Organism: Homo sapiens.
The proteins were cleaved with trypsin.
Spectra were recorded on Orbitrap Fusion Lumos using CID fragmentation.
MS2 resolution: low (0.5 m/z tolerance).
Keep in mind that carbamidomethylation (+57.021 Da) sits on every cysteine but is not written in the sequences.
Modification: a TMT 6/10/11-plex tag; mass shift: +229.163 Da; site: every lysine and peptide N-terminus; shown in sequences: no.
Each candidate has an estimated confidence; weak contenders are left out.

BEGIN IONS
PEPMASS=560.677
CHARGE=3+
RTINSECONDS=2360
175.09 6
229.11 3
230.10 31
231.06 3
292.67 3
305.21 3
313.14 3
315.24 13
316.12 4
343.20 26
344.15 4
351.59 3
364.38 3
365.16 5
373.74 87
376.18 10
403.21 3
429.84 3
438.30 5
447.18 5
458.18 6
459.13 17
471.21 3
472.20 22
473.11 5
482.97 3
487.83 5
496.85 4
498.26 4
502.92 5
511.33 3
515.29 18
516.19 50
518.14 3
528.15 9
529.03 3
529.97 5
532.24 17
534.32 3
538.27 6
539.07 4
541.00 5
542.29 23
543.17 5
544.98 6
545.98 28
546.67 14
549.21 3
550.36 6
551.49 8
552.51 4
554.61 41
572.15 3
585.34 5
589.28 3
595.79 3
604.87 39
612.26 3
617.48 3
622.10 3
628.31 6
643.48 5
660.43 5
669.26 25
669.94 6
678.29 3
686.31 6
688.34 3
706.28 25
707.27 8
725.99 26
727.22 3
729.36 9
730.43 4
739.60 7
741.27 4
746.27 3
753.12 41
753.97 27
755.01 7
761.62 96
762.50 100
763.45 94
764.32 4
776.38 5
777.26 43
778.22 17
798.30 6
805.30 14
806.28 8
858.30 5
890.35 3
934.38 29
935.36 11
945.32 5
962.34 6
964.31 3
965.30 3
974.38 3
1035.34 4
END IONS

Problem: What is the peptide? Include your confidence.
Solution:
1. IESFVETLKR (99%)

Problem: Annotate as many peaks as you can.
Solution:
| m/z | ion |
|---|---|
| 373.74 | y4++ |
| 554.61 | p-H2O+++ |
| 753.12 | b9++ |
| 604.87 | y8++ |
| 934.38 | b6+ |
| 343.20 | b1+ |
| 669.26 | y9++ |
| 706.28 | b4+ |
| 472.20 | b2+ |
| 515.29 | y2-NH3+ |
| 459.13 | b6-H2O++ or b6-NH3++ |
| 532.24 | y2+ |
| 805.30 | b5+ |
| 315.24 | a1+ |
| 935.36 | b6+ iso1 |
| 729.36 | y4-NH3+ |
| 806.28 | b5+ iso1 |
| 707.27 | b4+ iso1 |
| 175.09 | y1+ |
| 473.11 | b2+ iso1 |
| 730.43 | y4-NH3+ iso1 |

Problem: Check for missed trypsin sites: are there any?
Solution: Missed sites: 1, after K9.

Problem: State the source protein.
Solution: Translation initiation factor eIF2B subunit beta (EIF2B2, P49770), residues 15 to 24.

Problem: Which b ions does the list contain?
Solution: b1, b2, b4, b5, b6 and b9.

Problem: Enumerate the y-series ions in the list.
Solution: y1, y2, y4, y8 and y9.